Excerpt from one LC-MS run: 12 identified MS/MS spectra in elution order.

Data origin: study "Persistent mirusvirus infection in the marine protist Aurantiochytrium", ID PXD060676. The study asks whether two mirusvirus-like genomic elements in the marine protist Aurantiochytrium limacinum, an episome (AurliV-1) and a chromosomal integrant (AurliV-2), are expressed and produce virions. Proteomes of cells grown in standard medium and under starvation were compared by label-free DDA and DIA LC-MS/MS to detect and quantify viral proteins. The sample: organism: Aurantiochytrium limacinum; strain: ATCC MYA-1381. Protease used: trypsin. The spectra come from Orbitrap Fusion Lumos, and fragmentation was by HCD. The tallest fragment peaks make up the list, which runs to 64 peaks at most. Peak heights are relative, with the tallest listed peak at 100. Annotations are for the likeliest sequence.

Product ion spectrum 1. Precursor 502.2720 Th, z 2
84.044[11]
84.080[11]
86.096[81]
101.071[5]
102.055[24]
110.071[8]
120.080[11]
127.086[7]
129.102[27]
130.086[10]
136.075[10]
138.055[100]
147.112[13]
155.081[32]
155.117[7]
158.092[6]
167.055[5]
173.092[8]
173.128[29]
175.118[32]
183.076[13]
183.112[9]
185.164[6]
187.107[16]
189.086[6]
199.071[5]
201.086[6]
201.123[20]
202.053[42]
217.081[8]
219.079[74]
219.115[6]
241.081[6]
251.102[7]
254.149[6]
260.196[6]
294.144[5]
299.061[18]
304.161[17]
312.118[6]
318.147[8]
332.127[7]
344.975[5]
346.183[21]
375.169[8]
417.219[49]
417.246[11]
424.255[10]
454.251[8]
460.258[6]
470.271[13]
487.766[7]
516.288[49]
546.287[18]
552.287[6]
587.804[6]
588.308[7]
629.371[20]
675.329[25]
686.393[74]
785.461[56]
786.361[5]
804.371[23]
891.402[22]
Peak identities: 86.096 (imm L/I), 686.393 (y8), 219.079 (b2), 785.461 (y9), 417.219 (y5), 516.288 (y6), 175.118 (y1), 155.081 (b2-CH4SO), 346.183 (y4), 629.371 (y7), 470.271 (p-CH4SO(2+)), 424.255 (b5-CH4SO), 375.169 (b4), 318.147 (b3), 158.092 (y1-NH3), 254.149 (b3-CH4SO)
Interpretation: AM[Oxidation]VGLVAGGGR
Confidence: 0.99
Modifications: oxidation on M2
Error: +1.4 ppm
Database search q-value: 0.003
Order taken from the database: A1-M2

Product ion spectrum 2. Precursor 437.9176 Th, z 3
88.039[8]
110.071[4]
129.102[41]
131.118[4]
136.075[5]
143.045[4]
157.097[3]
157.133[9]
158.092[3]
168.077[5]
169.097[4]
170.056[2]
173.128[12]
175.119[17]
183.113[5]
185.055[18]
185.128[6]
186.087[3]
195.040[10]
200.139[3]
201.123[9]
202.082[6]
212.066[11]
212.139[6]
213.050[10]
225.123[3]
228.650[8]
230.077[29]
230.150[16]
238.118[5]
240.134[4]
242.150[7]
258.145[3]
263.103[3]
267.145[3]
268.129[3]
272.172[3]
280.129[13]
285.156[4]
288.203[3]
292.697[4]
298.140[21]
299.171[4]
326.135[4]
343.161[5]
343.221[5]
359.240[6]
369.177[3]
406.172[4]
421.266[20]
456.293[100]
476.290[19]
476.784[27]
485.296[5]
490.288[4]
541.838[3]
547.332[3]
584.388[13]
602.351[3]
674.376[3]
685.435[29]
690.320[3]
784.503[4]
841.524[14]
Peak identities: 456.293 (y4), 129.102 (internal-GV-CO), 685.435 (y6), 230.077 (b2), 476.784 (y9-NH3(2+)), 421.266 (y8(2+)), 476.290 (y9-H2O(2+)), 175.119 (y1), 230.150 (internal-TK), 841.524 (y8), 584.388 (y5), 173.128 (internal-VT-CO), 212.066 (b2-H2O), 213.050 (b2-NH3), 201.123 (internal-VT), 157.133 (internal-AI-CO), 88.039 (a1), 228.650 (y4(2+)), 242.150 (internal-IQ), 202.082 (a2), 359.240 (y3), 185.128 (internal-AI), 212.139 (internal-TK-H2O), 343.221 (y6(2+)), 343.161 (b3), 183.113 (internal-VT-H2O), 485.296 (y9(2+)), 784.503 (y7), 285.156 (internal-QGV), 292.697 (y5(2+)), 326.135 (b3-NH3), 240.134 (internal-GVT-H2O), 299.171 (internal-IQG), 169.097 (internal-PA), 186.087 (internal-QG), 541.838 (y10(2+)), 157.097 (internal-GV), 288.203 (y2), 158.092 (y1-NH3), 258.145 (internal-GVT)
Interpretation: DNIQGVTKPAIR
Confidence: 0.99
Modifications: none
Error: +0.2 ppm
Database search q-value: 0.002
Order taken from the database: D1-N2

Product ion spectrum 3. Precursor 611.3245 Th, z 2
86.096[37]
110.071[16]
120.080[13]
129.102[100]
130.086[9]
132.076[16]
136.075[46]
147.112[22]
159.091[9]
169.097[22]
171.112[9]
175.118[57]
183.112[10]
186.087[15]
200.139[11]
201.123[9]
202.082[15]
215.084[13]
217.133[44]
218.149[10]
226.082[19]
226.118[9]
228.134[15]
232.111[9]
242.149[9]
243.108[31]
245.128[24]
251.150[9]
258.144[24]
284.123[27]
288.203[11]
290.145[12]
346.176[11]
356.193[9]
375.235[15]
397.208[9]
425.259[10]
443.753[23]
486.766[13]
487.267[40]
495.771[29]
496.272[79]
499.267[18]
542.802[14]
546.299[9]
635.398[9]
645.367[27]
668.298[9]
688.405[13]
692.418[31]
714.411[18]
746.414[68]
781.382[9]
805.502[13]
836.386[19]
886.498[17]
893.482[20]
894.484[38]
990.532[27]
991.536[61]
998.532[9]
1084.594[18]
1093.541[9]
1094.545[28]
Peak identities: 746.414 (y7), 175.118 (y1), 86.096 (imm L/I), 495.771 (y9(2+)), 645.367 (y6), 990.532 (y9), 893.482 (y8), 375.235 (y3), 486.766 (y9-H2O(2+)), 120.080 (imm F), 215.084 (b2-NH3), 346.176 (internal-PFT), 288.203 (y2), 1093.541 (y10), 232.111 (b2)
Interpretation: KCPFTGNVSIR
Confidence: 0.99
Modifications: none
Error: +0.7 ppm
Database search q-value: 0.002
Order taken from the database: G6-V8

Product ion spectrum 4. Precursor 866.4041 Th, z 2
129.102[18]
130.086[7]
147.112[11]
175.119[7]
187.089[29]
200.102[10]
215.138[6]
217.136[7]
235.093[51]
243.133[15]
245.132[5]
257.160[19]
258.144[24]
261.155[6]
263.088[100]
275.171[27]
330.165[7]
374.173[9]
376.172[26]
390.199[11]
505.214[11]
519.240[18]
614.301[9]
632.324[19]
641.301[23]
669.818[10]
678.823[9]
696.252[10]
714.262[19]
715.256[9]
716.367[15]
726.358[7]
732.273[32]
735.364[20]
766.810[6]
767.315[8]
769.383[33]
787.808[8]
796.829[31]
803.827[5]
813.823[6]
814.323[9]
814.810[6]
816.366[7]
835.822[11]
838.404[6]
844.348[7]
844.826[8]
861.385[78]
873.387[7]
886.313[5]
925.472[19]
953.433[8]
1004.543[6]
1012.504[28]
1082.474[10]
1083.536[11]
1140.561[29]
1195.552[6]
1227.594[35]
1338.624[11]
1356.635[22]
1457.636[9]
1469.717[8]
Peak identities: 263.088 (b2), 235.093 (a2), 1227.594 (y12), 769.383 (y6), 1140.561 (y11), 1012.504 (y9), 275.171 (y2), 376.172 (b3), 258.144 (y2-NH3), 1356.635 (y13), 735.364 (y14(2+)), 925.472 (y8), 257.160 (y2-H2O), 632.324 (y5), 519.240 (y4), 129.102 (y1-H2O), 243.133 (internal-IE), 1338.624 (y13-H2O), 390.199 (y3), 147.112 (y1), 505.214 (b4), 1083.536 (y10), 669.818 (y13-H2O(2+)), 1082.474 (b11-H2O), 1457.636 (b14), 614.301 (y12(2+)), 374.173 (internal-MIE), 678.823 (y13(2+)), 1469.717 (y14), 217.136 (internal-MI-CO), 330.165 (internal-IES), 130.086 (y1-NH3), 726.358 (y14-H2O(2+)), 1195.552 (b12-H2O), 215.138 (internal-IE-CO), 245.132 (internal-MI)
Interpretation: MMIESGASGVHLEDQK
Confidence: 0.99
Modifications: none
Error: -1.8 ppm
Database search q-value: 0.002
Order taken from the database: G9-V10

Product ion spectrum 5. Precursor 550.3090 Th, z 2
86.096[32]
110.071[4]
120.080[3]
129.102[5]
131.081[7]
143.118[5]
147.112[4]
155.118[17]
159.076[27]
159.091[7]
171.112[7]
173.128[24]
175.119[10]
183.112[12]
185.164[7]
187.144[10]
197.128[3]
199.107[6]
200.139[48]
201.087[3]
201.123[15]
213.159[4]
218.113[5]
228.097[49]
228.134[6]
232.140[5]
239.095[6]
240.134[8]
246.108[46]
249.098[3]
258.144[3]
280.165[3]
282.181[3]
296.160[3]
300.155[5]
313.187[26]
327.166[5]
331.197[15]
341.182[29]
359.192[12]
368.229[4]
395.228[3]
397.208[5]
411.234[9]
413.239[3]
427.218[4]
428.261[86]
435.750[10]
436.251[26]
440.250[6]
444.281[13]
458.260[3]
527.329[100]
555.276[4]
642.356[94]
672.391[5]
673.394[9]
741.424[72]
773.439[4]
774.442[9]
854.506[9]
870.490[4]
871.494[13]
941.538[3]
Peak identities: 527.329 (y5), 642.356 (y6), 428.261 (y4), 741.424 (y7), 228.097 (b3-H2O), 246.108 (b3), 86.096 (imm L/I), 341.182 (b4-H2O), 159.076 (b2), 173.128 (internal-SI-CO), 331.197 (a4), 201.123 (internal-SI), 359.192 (b4), 183.112 (internal-SI-H2O), 175.119 (y1), 854.506 (y8), 411.234 (y4-NH3), 240.134 (internal-GSI-H2O), 185.164 (internal-IV-CO), 131.081 (a2), 440.250 (b5-H2O), 218.113 (a3), 232.140 (y2), 555.276 (b6-H2O), 213.159 (internal-IV), 258.144 (internal-GSI), 458.260 (b5), 197.128 (internal-VP), 941.538 (y9)
Interpretation: TGSIVDVPVGR
Confidence: 0.99
Modifications: none
Error: +0.1 ppm
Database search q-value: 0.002
Order taken from the database: T1-G2, P8-V9

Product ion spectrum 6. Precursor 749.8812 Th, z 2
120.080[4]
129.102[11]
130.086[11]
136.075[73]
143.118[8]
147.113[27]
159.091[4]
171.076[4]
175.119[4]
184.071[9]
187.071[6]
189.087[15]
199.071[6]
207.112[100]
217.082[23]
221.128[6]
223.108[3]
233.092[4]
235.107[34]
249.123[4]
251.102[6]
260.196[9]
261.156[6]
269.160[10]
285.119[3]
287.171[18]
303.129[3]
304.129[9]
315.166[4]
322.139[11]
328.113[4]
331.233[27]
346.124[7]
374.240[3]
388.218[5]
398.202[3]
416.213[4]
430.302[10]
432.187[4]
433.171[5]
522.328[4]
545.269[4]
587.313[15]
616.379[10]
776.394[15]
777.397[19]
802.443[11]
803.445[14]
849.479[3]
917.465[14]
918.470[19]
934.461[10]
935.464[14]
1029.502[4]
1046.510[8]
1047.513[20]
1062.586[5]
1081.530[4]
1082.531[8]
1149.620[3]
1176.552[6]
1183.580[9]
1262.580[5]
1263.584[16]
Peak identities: 136.075 (imm Y), 147.113 (y1), 322.139 (a3), 129.102 (y1-H2O), 130.086 (y1-NH3), 187.071 (b2), 1062.586 (y10), 522.328 (y4), 849.479 (y7), 1149.620 (y11)
Interpretation: DAYSGGVNNVYLVK
Confidence: 0.90
Modifications: none
Error: +1.0 ppm
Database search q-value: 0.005
Order taken from the database: D1-A2, G5-V7, N8-V10, Y11-V13

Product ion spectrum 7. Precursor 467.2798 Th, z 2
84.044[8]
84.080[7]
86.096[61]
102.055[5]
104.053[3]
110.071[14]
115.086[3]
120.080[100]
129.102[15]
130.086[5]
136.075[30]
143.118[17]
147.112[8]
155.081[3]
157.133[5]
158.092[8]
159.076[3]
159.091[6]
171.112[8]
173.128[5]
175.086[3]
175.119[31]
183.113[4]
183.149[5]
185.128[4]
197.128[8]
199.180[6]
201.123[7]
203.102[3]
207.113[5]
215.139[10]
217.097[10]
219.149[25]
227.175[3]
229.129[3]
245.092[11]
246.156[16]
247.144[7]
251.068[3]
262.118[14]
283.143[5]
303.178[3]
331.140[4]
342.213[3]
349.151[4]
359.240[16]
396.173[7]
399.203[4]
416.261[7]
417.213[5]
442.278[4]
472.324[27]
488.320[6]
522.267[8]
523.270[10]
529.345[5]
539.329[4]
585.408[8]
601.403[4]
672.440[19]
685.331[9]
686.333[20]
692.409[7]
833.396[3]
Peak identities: 120.080 (imm F), 86.096 (imm L/I), 175.119 (y1), 472.324 (y4), 672.440 (y6), 246.156 (y2), 359.240 (y3), 262.118 (b2), 245.092 (b2-NH3), 585.408 (y5), 158.092 (y1-NH3), 201.123 (internal-SL), 199.180 (internal-LI-CO), 173.128 (internal-SL-CO), 157.133 (internal-LA-CO), 349.151 (b3), 331.140 (b3-H2O), 185.128 (internal-LA), 183.113 (internal-SL-H2O), 342.213 (y3-NH3), 229.129 (y2-NH3), 227.175 (internal-LI)
Interpretation: FNSLILAR
Confidence: 0.99
Modifications: none
Error: +0.7 ppm
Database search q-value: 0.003
Order taken from the database: F1-N2

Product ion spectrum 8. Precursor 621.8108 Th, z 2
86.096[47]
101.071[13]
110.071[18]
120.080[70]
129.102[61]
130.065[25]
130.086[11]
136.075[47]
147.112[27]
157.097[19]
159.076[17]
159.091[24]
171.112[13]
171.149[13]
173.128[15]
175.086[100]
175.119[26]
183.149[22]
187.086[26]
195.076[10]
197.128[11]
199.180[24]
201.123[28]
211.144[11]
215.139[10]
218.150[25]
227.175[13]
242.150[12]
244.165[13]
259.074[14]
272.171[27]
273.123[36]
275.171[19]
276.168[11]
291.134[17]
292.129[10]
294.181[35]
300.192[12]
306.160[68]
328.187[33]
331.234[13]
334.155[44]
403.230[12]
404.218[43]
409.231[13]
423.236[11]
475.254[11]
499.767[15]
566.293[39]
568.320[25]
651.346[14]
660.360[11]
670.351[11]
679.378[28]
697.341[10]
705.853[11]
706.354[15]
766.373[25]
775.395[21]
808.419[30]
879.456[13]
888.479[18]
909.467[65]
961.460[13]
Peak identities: 120.080 (imm F), 306.160 (a2), 909.467 (y8), 129.102 (y1-H2O), 136.075 (imm Y), 86.096 (imm L/I), 334.155 (b2), 566.293 (y5), 808.419 (y7), 679.378 (y6), 201.123 (y2-NH3), 147.112 (y1), 218.150 (y2), 159.091 (imm W), 275.171 (y3), 101.071 (imm Q), 403.230 (y4), 130.086 (y1-NH3)
Interpretation: FWTEIYQGAK
Confidence: 0.99
Modifications: none
Error: -0.8 ppm
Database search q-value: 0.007
Order taken from the database: F1-W2

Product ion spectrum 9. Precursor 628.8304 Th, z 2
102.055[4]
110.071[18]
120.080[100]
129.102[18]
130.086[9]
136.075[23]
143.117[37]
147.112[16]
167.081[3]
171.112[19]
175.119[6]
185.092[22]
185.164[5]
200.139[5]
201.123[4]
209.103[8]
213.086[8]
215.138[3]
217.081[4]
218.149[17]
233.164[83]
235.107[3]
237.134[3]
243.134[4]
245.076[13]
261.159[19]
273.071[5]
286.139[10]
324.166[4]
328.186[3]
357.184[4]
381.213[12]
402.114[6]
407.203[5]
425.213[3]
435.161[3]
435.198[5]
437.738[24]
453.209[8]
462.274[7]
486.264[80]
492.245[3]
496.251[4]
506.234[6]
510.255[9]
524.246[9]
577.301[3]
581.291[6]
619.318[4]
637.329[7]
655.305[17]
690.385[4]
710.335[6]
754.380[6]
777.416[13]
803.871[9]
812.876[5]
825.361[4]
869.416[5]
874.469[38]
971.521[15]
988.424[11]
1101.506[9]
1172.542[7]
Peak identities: 486.264 (y9(2+)), 874.469 (y8), 143.117 (a2), 437.738 (y8(2+)), 171.112 (b2), 129.102 (y1-H2O), 218.149 (y2), 147.112 (y1), 971.521 (y9), 777.416 (y7), 286.139 (b3), 510.255 (internal-PPSLD), 130.086 (y1-NH3), 462.274 (y4), 200.139 (y2-H2O), 201.123 (y2-NH3), 690.385 (y6), 577.301 (y5)
Interpretation: GIDPPSLDMLAK
Confidence: 0.99
Modifications: none
Error: -1.6 ppm
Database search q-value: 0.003
Order taken from the database: G1-I2, M9-L10

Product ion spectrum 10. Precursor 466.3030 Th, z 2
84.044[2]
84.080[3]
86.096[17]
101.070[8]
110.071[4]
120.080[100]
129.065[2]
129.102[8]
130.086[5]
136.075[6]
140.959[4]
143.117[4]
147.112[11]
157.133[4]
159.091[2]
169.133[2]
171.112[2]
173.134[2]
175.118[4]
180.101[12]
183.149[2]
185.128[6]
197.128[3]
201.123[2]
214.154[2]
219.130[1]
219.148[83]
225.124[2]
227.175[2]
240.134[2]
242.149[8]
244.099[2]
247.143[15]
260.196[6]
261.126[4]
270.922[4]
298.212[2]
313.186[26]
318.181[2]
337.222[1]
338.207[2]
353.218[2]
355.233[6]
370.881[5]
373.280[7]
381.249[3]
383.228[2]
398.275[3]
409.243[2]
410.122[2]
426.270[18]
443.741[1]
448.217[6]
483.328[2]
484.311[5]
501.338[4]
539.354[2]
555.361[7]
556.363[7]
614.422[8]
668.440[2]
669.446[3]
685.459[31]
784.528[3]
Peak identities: 120.080 (imm F), 219.148 (a2), 685.459 (y6), 313.186 (internal-ALQ), 426.270 (internal-ALQL), 86.096 (imm L/I), 247.143 (b2), 147.112 (y1), 101.070 (imm Q), 129.102 (y1-H2O), 614.422 (y5), 242.149 (internal-LQ), 373.280 (y3), 355.233 (internal-LQL), 185.128 (internal-AL), 260.196 (y2), 130.086 (y1-NH3), 484.311 (y4-NH3), 143.117 (internal-VA-CO), 157.133 (internal-AL-CO), 501.338 (y4), 84.080 (imm K-NH3), 784.528 (y7), 84.044 (imm Q-NH3), 227.175 (internal-LL), 483.328 (y4-H2O), 171.112 (internal-VA), 318.181 (b3), 214.154 (internal-LQ-CO)
Interpretation: FVALQLLK
Confidence: 0.99
Modifications: none
Error: +1.3 ppm
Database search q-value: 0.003
Order taken from the database: none

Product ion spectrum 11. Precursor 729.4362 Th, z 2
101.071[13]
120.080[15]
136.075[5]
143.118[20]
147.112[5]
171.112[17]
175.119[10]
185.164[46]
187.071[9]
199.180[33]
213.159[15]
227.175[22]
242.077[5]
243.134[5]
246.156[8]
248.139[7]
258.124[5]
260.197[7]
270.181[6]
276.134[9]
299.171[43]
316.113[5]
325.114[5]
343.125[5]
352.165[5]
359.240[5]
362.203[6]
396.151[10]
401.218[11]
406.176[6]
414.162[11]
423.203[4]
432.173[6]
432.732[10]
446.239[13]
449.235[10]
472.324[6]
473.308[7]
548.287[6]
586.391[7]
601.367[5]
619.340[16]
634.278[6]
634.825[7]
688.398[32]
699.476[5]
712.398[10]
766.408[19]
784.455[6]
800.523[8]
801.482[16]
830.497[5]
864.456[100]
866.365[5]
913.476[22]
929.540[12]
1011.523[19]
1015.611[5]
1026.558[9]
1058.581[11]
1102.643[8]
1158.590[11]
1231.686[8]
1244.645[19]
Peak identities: 199.180 (a2), 227.175 (b2), 101.071 (imm Q), 1102.643 (y10), 800.523 (y7), 1231.686 (y11), 473.308 (y4), 586.391 (y5), 260.197 (y2), 1015.611 (y9), 699.476 (y6), 147.112 (y1)
Interpretation: ILESSQTLLNVLK
Confidence: 0.90
Modifications: none
Error: +5.3 ppm
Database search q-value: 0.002
Order taken from the database: S5-Q6, N10-V11

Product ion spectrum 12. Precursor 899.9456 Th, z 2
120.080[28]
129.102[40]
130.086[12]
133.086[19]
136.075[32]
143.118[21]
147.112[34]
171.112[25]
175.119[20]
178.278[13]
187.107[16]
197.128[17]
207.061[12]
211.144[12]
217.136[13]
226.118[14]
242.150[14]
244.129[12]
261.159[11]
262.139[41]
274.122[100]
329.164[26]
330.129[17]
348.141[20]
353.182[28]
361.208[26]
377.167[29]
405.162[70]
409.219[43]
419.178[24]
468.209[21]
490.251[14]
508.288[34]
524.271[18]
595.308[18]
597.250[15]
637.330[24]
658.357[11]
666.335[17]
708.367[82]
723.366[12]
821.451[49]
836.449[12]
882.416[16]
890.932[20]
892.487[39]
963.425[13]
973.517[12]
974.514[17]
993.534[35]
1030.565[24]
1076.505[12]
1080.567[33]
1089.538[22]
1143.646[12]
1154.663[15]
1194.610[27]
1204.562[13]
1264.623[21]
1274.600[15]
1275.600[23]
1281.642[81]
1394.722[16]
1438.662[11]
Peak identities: 274.122 (b3), 708.367 (y6), 1281.642 (y12), 405.162 (b4), 821.451 (y7), 409.219 (y3), 892.487 (y8), 993.534 (y9), 508.288 (y4), 1080.567 (y10), 377.167 (a4), 120.080 (imm F), 1194.610 (y11), 171.112 (b2), 637.330 (y5), 143.118 (a2), 1264.623 (y12-NH3), 175.119 (y1), 890.932 (p-H2O(2+)), 348.141 (internal-CMI), 1394.722 (y13)
Interpretation: AVCMISNSTAIAEVFSR
Confidence: 0.99
Modifications: none
Error: +0.7 ppm
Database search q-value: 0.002
Order taken from the database: A1-V2, F15-S16